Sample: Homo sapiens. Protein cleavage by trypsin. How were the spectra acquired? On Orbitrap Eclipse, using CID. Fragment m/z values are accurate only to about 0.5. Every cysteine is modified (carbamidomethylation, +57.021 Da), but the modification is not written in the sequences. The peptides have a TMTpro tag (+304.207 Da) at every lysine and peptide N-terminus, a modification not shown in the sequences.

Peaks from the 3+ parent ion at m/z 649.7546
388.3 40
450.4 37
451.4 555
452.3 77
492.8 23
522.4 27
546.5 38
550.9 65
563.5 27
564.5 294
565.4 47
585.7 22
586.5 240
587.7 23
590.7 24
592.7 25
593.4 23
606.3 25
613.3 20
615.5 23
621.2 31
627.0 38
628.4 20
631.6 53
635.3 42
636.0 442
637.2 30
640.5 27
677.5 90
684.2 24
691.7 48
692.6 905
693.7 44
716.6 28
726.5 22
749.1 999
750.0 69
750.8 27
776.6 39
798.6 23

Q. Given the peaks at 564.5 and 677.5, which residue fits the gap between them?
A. The distance between the peaks is 113.0, which fits the residue mass of leucine or isoleucine (L/I), 113.1.

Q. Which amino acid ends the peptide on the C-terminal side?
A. Lysine, K.

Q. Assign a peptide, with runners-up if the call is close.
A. EQLALQLAVLLK
Confidence: confident, 99%

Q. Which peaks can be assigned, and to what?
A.
  451.4 y1
  452.3 y1 iso1
  564.5 y2
  565.4 y2 iso1
  586.5 b8++
  636.0 b9++
  677.5 y3
  692.6 b10++
  749.1 b11++
  776.6 y4

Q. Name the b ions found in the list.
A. b8, b9, b10 and b11.

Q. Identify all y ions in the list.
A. y1, y2, y3 and y4.

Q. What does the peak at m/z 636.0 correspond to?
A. For m/z 636.0, the assignment is b9++: the first 9 residues (EQLALQLAV), charge 2+.

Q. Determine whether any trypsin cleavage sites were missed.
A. Zero.